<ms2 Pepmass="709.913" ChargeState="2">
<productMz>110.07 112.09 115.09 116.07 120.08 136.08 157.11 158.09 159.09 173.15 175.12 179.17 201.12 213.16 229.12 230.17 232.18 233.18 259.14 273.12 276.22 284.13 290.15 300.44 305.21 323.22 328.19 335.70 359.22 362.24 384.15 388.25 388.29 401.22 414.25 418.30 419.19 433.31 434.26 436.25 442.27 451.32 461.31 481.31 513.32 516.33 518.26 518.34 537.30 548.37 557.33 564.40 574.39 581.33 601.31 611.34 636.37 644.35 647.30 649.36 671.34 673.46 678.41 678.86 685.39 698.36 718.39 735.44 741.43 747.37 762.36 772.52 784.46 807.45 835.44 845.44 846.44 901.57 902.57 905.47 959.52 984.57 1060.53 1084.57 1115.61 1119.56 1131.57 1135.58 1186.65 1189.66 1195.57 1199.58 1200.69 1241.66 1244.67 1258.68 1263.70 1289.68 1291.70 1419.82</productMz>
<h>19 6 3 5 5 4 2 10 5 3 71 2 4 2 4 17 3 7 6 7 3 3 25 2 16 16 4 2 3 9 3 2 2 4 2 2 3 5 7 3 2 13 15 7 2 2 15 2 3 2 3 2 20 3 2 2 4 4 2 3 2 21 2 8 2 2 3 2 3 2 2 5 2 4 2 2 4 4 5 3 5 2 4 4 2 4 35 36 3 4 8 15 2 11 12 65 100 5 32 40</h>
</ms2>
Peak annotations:
Imm-R-NH3 112.09
y1-H2O 157.11
y1-NH3 158.09
y1 175.12
y2-NH3 273.12
y2 290.15
tag ion 305.21
internal VVE 328.19
b1 362.24
y3 419.19
a2 433.31
b2 461.31
y4 518.26
b3 574.39
y5 647.30
b4 673.46
b5 772.52
y7 845.44
b6 901.57
Peptide: [TMTpro]-GVIVVEVEDR (confidence 0.99)
Modified residues: a TMTpro tag on the N-terminus
Chemical formula: C56[13C]7H108N14[15N]2O20
Calculated monoisotopic mass: 1417.8101 Da
Explained intensity: 27%
Backbone bonds with an ion: 9 of 9
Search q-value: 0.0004
Protein: Translational activator of cytochrome c oxidase 1 (TACO1, Q9BSH4)
Position in protein: 187-196
Species: Homo sapiens

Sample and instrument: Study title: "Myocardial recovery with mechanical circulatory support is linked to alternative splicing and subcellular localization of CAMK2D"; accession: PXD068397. organism=Homo sapiens. Protein cleavage by trypsin. The instrument used was Q Exactive HF-X. Charge deconvolution was applied to those fragments whose charge was readable.